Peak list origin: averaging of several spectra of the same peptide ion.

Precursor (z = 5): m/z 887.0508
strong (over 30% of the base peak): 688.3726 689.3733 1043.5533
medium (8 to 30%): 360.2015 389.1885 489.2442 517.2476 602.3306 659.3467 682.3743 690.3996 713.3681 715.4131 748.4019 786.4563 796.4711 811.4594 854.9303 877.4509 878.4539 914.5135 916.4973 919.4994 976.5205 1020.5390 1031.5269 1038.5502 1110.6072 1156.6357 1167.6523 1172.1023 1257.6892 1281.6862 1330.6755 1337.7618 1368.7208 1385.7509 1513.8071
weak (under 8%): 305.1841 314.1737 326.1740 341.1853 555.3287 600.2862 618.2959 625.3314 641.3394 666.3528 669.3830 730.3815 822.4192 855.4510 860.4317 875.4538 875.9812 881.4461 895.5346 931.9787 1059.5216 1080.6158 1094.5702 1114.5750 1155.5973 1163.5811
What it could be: {"Q[-17.0265]KTIAGEIGSSTM[+15.9949]PHKVNPIDFENSEGNLGLSNAVLQHLASK": "probable"}
Modifications: cyclisation to pyroglutamate on Q1 and oxidation on M13; Theoretical neutral mass: 4430.2176 Da; Cleavages seen: 16 of 41; Protein: Adenylosuccinate lyase (purB, P0AB89); Protein's organism: Escherichia coli; Stretches of unproven order: Q1-T3, I4-M13, P14-P19, F22-E23, G27-L29, G30-L31, N33-A34, L36-Q37, H38-L39, A40-K42
Explained peaks: 305.1841: y3, 555.3287: y5, 796.4711: y7, 895.5346: y8, 1080.6158: y10, 1167.6523: y11, 1337.7618: y13, 669.3830: y13(2+), 811.4594: y16(2+), 875.9812: y17(2+), 919.4994: y18(2+), 976.5205: y19(2+), 1114.5750: y21(2+), 1172.1023: y22(2+), 1043.5533: y29(3+), 341.1853: b3, 659.3467: b19(3+), 666.3528: y6-NH3, 1163.5811: y22-NH3(2+), 326.1740: int(PID)

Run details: The sample is from Escherichia coli. Ion dissociation was performed by HCD.